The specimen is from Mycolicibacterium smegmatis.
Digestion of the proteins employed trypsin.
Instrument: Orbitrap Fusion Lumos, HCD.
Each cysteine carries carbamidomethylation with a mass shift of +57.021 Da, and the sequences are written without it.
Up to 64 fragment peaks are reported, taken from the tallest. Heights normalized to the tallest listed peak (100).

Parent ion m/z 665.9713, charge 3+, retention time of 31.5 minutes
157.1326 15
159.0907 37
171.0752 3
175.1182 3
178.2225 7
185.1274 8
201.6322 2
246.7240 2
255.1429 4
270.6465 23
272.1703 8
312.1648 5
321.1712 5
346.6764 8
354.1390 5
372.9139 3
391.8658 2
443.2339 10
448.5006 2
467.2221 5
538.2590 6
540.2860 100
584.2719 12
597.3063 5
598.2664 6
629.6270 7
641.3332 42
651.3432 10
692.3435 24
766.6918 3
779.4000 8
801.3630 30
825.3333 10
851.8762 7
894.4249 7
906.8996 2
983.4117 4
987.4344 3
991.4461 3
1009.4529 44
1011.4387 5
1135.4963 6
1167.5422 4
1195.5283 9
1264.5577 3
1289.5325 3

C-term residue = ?
Arginine, symbol R.

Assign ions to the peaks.
175.1182: y1
272.1703: y2
443.2339: y4
540.2860: y5
270.6465: y5++
641.3332: y6
321.1712: y6++
801.3630: y7
987.4344: y8
185.1274: b2
538.2590: b5
651.3432: b6
779.4000: b7
894.4249: b8
1009.4529: b9
1195.5283: b10
598.2664: b10++
255.1429: y2-NH3
312.1648: y6-H2O++
991.4461: b9-H2O
157.1326: a2
1167.5422: a10
354.1390: SEH internal
467.2221: ISEH internal
159.0907: imm. W

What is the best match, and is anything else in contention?
AISEHIQDDWCTPGNPR [99%]

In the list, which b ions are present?
b2, b5, b6, b7, b8, b9 and b10.

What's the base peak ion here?
The annotation at m/z 540.2860 is y5, which stands for the last 5 residues (PGNPR), charge 1+.

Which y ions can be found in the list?
y1, y2, y4, y5, y6, y7 and y8.